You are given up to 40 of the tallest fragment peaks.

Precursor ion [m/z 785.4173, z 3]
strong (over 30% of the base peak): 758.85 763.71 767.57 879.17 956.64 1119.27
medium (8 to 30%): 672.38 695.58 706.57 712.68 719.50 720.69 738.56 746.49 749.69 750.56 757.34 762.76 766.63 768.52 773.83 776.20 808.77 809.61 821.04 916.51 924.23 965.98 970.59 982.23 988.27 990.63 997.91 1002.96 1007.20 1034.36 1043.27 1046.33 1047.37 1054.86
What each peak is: 879.17 (y(7)) | 1119.27 (b(18)++) | 956.64 (b(8)) | 990.63 (b(16)++) | 738.56 (b(12)++) | 1043.27 (y(17)++)
Peptide matches: {"(+57.02)-VLINVVNFYENLLNNYKEV": "35%", "something unlisted": "65%"}
Measured neutral mass: 2353.230 Da

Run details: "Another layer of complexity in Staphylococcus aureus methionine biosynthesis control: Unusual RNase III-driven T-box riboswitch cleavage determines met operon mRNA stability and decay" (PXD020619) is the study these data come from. The sample material stems from Staphylococcus aureus subsp. aureus str. Newman. enzyme=trypsin. How were the ions fragmented? By CID. MS2 resolution: low (0.5 m/z tolerance).